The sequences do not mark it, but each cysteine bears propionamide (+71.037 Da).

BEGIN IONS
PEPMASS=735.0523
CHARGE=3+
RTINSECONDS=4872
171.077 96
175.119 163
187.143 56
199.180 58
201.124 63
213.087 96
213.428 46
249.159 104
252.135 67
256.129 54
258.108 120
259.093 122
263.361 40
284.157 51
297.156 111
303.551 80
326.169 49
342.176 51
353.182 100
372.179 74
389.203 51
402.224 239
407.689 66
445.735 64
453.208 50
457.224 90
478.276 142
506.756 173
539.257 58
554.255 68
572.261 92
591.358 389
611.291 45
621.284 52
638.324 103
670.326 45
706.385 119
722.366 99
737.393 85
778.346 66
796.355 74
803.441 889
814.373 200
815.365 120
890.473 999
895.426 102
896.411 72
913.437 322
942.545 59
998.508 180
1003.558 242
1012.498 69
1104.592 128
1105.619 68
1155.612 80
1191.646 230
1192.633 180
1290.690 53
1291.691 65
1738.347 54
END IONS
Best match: TSSPAQGGGAVVSTLSPDLGFVR
How sure: 0.99
Modifications: none
Theoretical neutral mass: 2202.1281 Da
Precursor error: +3.2 ppm
Cleavages seen: 12 of 22
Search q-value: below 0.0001
Protein: Plasmolipin (PLLP, A6H7B0)
Location: 12-34
Taxon: Bos taurus
Measured neutral mass: 2202.135 Da
What each peak is: 171.077 is b2-18, 175.119 is y1, 201.124 is int(LS), 213.087 is int(PD), 256.129 is int(SPA), 258.108 is b3-18, 297.156 is int(PAQ), 326.169 is int(PDL), 389.203 is int(STLS), 402.224 is y7(2+), 445.735 is y8(2+), 478.276 is y4, 554.255 is b6-18, 572.261 is b6, 591.358 is y5, 706.385 is y6, 796.355 is b10-18, 803.441 is y7, 814.373 is b10, 890.473 is y8, 895.426 is b11-18, 896.411 is b11-17, 913.437 is b11, 1003.558 is y9, 1012.498 is b12, 1104.592 is y10, 1191.646 is y11, 1290.690 is y12, 1291.691 is y12 13C

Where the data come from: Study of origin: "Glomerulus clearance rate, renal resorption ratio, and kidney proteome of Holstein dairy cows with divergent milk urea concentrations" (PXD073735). Organism of origin: Bos taurus. For digestion, trypsin was used. Acquisition instrument: Q Exactive HF.